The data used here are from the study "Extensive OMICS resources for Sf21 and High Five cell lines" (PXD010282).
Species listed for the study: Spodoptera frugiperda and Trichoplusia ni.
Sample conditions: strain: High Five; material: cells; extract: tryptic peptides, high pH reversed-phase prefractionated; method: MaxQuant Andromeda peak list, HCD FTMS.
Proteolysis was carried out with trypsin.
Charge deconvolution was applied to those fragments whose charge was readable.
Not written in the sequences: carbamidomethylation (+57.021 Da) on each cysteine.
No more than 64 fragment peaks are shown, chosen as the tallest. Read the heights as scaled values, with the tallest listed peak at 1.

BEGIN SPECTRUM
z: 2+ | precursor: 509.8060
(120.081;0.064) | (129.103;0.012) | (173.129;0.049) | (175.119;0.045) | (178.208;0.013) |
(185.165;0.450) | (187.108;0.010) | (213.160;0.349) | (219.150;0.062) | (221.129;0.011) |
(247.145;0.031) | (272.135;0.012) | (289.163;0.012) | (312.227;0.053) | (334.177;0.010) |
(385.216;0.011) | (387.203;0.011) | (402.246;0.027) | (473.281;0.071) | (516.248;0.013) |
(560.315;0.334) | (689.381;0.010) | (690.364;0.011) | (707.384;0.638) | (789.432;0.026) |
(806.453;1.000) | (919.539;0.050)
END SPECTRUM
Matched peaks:
y1: 175.12
y2: 289.16
y3: 402.25
y4: 473.28
y5: 560.32
y6: 707.38
y7: 806.45
y8: 919.54
b2: 213.16
b3: 312.23
y2-NH3: 272.14
y3-NH3: 385.22
y6-NH3: 690.36
y7-NH3: 789.43
a2: 185.17
internal-VF-CO: 219.15
internal-VF: 247.15
internal-VFS: 334.18
Imm-F: 120.08
Sequence: VIVFSALNR (99%)
Error: +0.3 ppm
Intensity explained: 96%
Backbone bonds with an ion: 8 of 8
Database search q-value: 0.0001
Measured neutral mass: 1017.597 Da